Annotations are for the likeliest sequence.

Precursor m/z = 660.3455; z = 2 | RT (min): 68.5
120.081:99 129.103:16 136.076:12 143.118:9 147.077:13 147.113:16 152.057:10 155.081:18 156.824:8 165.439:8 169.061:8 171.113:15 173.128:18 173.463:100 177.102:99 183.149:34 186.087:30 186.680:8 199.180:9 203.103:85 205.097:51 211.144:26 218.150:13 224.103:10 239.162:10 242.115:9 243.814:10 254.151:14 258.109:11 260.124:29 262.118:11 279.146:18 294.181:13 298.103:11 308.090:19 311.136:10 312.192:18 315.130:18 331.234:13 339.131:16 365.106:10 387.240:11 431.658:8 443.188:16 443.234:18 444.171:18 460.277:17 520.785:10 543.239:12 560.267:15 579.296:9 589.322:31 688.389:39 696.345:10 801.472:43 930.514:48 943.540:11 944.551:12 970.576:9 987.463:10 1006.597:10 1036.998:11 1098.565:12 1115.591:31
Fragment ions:
147.113: y1
218.150: y2
331.234: y3
460.277: y4
589.322: y5
688.389: y6
801.472: y7
930.514: y8
1115.591: y10
205.097: b2
262.118: b3
129.103: y1-H2O
520.785: y9-H2O(2+)
1098.565: y10-NH3
177.102: a2
315.130: GQE internal
120.081: imm(F)
Best hit: GFGQELVEELAK (99%)
Mods: none
Formula: C59H94N14O20
Calculated monoisotopic mass: 1318.6769 Da
Precursor error: -0.3 ppm
Matched intensity: 41%
Cleavages seen: 10 of 11
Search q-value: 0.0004
Neutral mass: 1318.676 Da
Order not fixed by the main ion series: G1-F2

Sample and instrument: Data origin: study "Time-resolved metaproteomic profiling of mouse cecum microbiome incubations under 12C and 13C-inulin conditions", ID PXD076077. The sample was digested using trypsin. MS2 spectra: HCD, acquired on Orbitrap Fusion.